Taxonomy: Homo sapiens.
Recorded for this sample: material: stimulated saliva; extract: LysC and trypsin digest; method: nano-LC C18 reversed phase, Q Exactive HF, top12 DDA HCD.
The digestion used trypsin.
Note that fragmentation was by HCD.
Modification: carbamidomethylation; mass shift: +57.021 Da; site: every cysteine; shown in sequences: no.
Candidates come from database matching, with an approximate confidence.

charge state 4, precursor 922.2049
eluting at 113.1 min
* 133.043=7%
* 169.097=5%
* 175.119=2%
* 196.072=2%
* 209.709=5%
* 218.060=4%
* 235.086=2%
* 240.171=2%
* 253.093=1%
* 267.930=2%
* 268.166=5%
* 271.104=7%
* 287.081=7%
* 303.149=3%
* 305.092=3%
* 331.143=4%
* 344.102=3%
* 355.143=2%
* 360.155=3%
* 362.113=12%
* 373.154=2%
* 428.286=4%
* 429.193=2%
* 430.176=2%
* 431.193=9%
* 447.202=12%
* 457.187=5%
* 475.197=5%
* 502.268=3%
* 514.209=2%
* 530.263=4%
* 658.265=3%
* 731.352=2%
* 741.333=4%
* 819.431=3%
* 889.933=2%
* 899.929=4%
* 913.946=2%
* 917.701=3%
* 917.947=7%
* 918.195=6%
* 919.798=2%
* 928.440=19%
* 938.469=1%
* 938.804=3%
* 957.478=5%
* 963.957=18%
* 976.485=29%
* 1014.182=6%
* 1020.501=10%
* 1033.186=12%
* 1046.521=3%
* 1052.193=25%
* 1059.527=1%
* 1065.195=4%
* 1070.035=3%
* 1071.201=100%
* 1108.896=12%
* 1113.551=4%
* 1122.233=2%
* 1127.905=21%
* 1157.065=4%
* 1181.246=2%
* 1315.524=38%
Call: GSCGIGGGIGGGSSRISSVLAGGSCRAPSTYGGGLSVSSR
Estimated confidence: 90%
Calculated monoisotopic mass: 3684.7697 Da
Precursor mass error: +5.6 ppm
Measured neutral mass: 3684.790 Da
Assignments:
* 133.043=7% imm(C(cam))
* 169.097=5% int(AP)
* 175.119=2% y1
* 196.072=2% n/a
* 209.709=5% n/a
* 218.060=4% int(CG)
* 235.086=2% n/a
* 240.171=2% n/a
* 253.093=1% n/a
* 267.930=2% n/a
* 268.166=5% n/a
* 271.104=7% n/a
* 287.081=7% b3-H2O
* 303.149=3% n/a
* 305.092=3% b3
* 331.143=4% int(CGI)
* 344.102=3% b4-H2O
* 355.143=2% n/a
* 360.155=3% n/a
* 362.113=12% b4
* 373.154=2% n/a
* 428.286=4% n/a
* 429.193=2% n/a
* 430.176=2% n/a
* 431.193=9% n/a
* 447.202=12% a5
* 457.187=5% b5-H2O
* 475.197=5% b5
* 502.268=3% n/a
* 514.209=2% b6-H2O
* 530.263=4% n/a
* 658.265=3% n/a
* 731.352=2% n/a
* 741.333=4% b9-H2O
* 819.431=3% y9
* 889.933=2% n/a
* 899.929=4% y18²⁺
* 913.946=2% n/a
* 917.701=3% precursor-H2O⁴⁺
* 917.947=7% precursor-NH3⁴⁺
* 918.195=6% precursor-NH3⁴⁺ isotope
* 919.798=2% n/a
* 928.440=19% y19²⁺
* 938.469=1% y29³⁺
* 938.804=3% y29³⁺ isotope
* 957.478=5% y30³⁺
* 963.957=18% y20²⁺
* 976.485=29% y31³⁺
* 1014.182=6% y32³⁺
* 1020.501=10% y21²⁺
* 1033.186=12% y33³⁺
* 1046.521=3% n/a
* 1052.193=25% y34³⁺
* 1059.527=1% n/a
* 1065.195=4% n/a
* 1070.035=3% y22²⁺
* 1071.201=100% y35³⁺
* 1108.896=12% y36³⁺
* 1113.551=4% y23²⁺
* 1122.233=2% n/a
* 1127.905=21% y37³⁺
* 1157.065=4% y24²⁺
* 1181.246=2% y38³⁺
* 1315.524=38% n/a